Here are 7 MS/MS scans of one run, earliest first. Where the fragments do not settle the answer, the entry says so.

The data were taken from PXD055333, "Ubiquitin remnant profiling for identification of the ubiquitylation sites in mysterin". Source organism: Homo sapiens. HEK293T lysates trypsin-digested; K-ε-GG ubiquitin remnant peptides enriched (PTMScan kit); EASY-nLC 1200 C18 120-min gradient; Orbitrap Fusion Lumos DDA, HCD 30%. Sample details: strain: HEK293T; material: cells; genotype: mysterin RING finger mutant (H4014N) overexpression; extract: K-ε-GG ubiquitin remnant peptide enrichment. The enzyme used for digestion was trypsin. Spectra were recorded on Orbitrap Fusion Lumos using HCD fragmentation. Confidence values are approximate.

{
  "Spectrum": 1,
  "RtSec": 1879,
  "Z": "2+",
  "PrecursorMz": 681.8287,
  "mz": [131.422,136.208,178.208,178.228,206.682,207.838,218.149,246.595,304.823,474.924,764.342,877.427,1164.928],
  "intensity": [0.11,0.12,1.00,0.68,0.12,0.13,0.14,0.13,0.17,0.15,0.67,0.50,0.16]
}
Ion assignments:
764.342	y7
877.427	y8
218.149	y2
Top hit: ADGK(gg)ISEQSDAK
Probability: 90%
Formula: C54H91N17O24

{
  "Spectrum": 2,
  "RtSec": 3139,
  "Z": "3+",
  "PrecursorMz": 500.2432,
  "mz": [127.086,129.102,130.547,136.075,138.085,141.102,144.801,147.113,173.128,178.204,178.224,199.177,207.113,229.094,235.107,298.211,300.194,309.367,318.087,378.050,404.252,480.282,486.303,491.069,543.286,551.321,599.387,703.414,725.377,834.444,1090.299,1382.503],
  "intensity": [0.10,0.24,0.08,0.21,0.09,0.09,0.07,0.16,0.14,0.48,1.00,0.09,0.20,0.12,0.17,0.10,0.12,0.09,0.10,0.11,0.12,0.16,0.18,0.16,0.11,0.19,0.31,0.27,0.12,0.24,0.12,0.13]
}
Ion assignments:
703.414	y6
834.444	y7
129.102	y1-H2O
147.113	y1
404.252	y4
229.094	b3
Top hit: GGNAMSFMGK(gg)GVTK
Probability: 90%
Formula: C62H103N19O20S2

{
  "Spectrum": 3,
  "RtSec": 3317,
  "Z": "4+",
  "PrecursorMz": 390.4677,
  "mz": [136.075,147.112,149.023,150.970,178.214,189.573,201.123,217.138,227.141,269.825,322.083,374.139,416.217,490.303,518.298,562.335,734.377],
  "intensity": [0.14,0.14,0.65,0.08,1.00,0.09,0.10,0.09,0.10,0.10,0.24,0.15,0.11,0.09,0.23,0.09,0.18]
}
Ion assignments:
518.298	b4
734.377	y5
147.112	y1
416.217	y6^2+
490.303	y3
Top hit: KIEFPLPDEK(gg)TK
Probability: 85%
Formula: C71H115N17O22

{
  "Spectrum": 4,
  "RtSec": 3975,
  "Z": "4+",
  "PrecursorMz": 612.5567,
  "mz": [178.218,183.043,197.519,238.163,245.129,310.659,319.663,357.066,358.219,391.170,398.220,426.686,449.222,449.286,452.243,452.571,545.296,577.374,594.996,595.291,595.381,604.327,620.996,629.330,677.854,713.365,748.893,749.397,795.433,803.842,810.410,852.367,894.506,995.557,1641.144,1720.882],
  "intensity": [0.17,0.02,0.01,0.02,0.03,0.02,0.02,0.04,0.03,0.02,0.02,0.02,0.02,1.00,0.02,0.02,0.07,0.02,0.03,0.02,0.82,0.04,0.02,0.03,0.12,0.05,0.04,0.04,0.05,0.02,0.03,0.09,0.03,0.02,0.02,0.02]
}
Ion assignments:
677.854	y12^2+
852.367	b7
545.296	y5
795.433	y7
713.365	y13^2+
749.397	y14^2+ 13C
748.893	y14^2+
629.330	y11^2+
894.506	y8
995.557	y9
426.686	b7^2+
391.170	b6^2+
452.243	y12^3+
398.220	y7^2+
Top hit: YK(gg)GGTC(cam)AVAAPFDTVHIPEATK
Probability: 90%
Formula: C108H167N29O34S

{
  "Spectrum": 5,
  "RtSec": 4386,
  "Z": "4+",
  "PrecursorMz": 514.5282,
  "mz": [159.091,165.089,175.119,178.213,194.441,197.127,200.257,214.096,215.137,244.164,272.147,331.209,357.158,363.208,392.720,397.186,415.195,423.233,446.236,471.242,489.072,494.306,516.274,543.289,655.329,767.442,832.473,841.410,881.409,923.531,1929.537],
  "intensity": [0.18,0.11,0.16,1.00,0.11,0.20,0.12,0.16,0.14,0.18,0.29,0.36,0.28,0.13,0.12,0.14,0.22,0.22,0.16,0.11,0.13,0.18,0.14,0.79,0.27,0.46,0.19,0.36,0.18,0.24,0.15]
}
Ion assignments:
543.289	y5
331.209	y3
272.147	y5^2+
446.236	y4
175.119	y1
Top hit: KKPSLDDLK(gg)ELMPDVGR
Probability: 60%
Close rivals: K(gg)KPSLDDLKELMPDVGR (20%); KK(gg)PSLDDLKELMPDVGR (10%)

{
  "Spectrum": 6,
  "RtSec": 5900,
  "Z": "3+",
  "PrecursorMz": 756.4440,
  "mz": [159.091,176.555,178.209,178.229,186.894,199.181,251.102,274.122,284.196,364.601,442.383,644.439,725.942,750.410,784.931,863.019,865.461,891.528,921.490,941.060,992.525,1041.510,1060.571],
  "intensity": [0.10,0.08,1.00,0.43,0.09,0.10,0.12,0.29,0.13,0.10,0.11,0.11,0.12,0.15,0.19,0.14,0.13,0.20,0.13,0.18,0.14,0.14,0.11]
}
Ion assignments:
274.122	b2
891.528	y17^2+
941.060	y18^2+
863.019	y16^2+
Top hit: IC(cam)IVGPNGVGKSTLLLLLTGK(gg)
Probability: 30%
Close rivals: IC(cam)IVGPNGVGK(gg)STLLLLLTGK (30%)

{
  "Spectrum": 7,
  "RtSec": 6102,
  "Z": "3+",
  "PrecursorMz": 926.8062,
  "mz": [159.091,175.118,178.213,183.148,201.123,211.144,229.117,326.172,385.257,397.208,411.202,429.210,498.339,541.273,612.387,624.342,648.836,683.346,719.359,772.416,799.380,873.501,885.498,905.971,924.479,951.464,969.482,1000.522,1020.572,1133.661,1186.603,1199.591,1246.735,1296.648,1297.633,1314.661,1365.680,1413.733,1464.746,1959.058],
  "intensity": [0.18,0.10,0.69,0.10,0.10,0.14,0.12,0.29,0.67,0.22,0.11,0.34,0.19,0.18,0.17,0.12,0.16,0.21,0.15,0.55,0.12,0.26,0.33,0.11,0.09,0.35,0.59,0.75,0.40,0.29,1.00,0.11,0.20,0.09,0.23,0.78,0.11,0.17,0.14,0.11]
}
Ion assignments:
1186.603	y9
1314.661	y10
1000.522	y8
385.257	y3
969.482	b8
772.416	y6
951.464	b8-H2O
429.210	b3
885.498	y7
326.172	internal PID
1297.633	y10-NH3
397.208	internal PIDA
683.346	b12^2+
498.339	y4
541.273	internal PSWGL
159.091	imm(W)
1413.733	y11
612.387	y5
648.836	y10-H2O^2+
1464.746	b13
211.144	internal LP
799.380	b6
229.117	internal ID
1365.680	b12
411.202	b3-H2O
201.123	internal ID-CO
175.118	y1
183.148	internal LP-CO
Top hit: EGK(gg)PSWGLPIDAVQWDIC(cam)NLPLR
Probability: 99%
Formula: C125H192N34O36S